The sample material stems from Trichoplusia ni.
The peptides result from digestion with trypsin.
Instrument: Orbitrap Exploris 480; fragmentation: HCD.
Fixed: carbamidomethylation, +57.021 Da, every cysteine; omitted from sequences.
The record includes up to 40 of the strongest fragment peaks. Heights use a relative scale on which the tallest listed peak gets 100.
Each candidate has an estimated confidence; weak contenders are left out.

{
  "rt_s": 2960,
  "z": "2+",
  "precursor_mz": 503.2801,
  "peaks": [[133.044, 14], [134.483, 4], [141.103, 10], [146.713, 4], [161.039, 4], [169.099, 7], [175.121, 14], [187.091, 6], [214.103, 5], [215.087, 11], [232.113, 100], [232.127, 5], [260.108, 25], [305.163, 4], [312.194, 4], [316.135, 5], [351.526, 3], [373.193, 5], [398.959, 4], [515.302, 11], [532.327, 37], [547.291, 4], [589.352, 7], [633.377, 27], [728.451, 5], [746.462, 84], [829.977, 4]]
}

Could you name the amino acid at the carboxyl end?
Arginine, written R.

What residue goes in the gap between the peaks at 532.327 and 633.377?
The separation is 101.050, consistent with threonine (T) at residue mass 101.048.

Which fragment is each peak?
133.044 a1+ | 175.121 y1+ | 232.113 a2+ | 260.108 b2+ | 305.163 y2-NH3+ | 312.194 internal LTP | 373.193 b3+ | 515.302 y4-NH3+ | 532.327 y4+ | 633.377 y5+ | 728.451 y6-H2O+ | 746.462 y6+

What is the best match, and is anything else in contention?
CVLTPLFR
Match probability: 99%

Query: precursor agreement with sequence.
Expected m/z 503.2811; deviation -2.1 ppm.